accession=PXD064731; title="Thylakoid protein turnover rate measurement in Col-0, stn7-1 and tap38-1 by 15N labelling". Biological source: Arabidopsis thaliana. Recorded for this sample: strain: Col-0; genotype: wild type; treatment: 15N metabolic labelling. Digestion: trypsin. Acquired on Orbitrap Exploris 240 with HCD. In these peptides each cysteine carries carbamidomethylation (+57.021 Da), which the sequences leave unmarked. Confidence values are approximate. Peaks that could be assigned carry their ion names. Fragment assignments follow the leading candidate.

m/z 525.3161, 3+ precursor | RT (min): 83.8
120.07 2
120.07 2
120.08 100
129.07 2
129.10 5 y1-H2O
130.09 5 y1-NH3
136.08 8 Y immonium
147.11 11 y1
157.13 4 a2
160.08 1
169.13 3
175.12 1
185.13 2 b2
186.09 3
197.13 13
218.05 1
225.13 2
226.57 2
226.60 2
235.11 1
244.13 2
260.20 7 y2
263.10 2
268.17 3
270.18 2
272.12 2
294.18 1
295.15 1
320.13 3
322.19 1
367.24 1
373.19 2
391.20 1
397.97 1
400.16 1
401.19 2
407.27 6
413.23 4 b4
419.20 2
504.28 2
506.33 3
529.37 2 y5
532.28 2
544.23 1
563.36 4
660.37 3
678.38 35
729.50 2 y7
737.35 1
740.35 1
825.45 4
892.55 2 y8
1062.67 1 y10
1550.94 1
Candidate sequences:
  ALMPVAVYSIGVLLK, probability 99%
Mods: none; Elemental formula: C75H128N16O18S; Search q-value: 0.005; Stretches of unproven order: A1-L2, M3-P4, A6-V7, S9-I10, G11-L13